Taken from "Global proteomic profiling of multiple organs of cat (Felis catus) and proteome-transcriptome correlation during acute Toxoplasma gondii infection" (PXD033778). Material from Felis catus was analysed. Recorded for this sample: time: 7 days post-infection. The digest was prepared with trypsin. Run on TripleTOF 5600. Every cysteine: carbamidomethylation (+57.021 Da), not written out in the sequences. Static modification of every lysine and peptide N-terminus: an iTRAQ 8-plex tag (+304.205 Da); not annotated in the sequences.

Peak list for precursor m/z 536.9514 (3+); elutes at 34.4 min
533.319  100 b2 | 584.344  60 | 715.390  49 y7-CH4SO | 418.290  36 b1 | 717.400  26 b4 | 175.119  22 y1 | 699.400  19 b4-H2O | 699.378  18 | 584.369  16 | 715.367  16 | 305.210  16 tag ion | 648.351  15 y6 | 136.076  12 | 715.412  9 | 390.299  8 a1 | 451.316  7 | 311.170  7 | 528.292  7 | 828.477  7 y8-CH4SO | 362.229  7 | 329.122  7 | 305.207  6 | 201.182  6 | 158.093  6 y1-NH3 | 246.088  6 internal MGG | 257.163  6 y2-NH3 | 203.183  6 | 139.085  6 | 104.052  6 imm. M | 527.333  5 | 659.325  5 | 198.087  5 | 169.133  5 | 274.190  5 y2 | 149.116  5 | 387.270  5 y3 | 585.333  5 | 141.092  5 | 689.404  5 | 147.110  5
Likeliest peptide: IDPSIMGGM[Oxidation]IVR (prob. 95%)
Mods: oxidation on M9
Molecular formula: C62[13C]7H121N18[15N]O20S2
Calculated mass: 1607.8682 Da
Matched intensity: 58%
Cleavages seen: 7 of 11
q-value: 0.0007
Precursor neutral mass: 1607.832 Da
Stretches of unproven order: P3-S4, I5-M6, G7-M9